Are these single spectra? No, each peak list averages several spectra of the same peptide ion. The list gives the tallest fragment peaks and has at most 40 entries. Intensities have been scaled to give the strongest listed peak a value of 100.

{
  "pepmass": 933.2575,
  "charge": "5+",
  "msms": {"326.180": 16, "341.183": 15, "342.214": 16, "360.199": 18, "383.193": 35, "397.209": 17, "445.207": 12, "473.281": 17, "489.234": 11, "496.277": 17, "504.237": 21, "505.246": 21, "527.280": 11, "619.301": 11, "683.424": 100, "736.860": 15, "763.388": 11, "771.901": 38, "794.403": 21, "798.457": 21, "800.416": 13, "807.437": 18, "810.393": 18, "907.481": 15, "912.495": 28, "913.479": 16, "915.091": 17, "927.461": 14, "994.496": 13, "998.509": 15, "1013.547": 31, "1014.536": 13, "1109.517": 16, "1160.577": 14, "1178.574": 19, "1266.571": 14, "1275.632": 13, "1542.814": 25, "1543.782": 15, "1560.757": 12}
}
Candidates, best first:
- VGNMVLNRNPDN[+0.9840]FFAENEQAAFHPGHIVPGLDFTNDPLLQGR, 25%
- VGN[+0.9840]MVLNRNPDNFFAENEQAAFHPGHIVPGLDFTNDPLLQGR, 25%
- VGNMVLN[+0.9840]RNPDNFFAENEQAAFHPGHIVPGLDFTNDPLLQGR, 20%
- VGNMVLNRN[+0.9840]PDNFFAENEQAAFHPGHIVPGLDFTNDPLLQGR, 15%
Localization is not certain.
Fragment ions under the best match: 683.424 y6, 771.901 y14++, 383.193 int. PGLD, 1013.547 y9, 912.495 y8, 1542.814 y14, 798.457 y7, 360.199 y3, 810.393 b14++, 473.281 y4, 342.214 y6++, 998.509 b9, 736.860 b13++, 1160.577 y10, 1275.632 y11, 1014.536 y19-H2O++, 1560.757 b28++, 763.388 y14-NH3++

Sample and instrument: The sample was prepared from Escherichia coli. The peptide ions were fragmented by HCD.